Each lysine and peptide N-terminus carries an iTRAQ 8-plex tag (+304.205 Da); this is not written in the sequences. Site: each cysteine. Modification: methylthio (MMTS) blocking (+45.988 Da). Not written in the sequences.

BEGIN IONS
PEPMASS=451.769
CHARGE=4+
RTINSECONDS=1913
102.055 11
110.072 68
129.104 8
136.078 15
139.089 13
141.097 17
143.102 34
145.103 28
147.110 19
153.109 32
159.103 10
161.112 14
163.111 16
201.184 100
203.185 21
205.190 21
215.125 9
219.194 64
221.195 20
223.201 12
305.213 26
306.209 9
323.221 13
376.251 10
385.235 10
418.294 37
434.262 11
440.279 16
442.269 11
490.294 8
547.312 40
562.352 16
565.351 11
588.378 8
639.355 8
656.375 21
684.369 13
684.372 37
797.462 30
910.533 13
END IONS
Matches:
* ANGHLLLNSEK: 0.99
Modified residues: only the fixed ones
Molecular formula: C65[13C]14H134N22[15N]2O23
Backbone bonds with an ion: 6 of 10
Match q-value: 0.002
Protein match: Leucine--tRNA ligase, cytoplasmic (LARS1, Q9P2J5)
Protein positions: 706-716
Protein's organism: Homo sapiens
Neutral mass: 1803.047 Da
Explained peaks:
m/z 102.055: imm E
m/z 110.072: imm H
m/z 305.213: cleaved tag
m/z 376.251: b1
m/z 490.294: b2
m/z 547.312: b3
m/z 562.352: y2-H2O
m/z 656.375: a4
m/z 684.372: b4
m/z 797.462: b5
m/z 910.533: b6

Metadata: Sample origin: Homo sapiens. Proteolytic enzyme: trypsin. The instrument was TripleTOF 5600.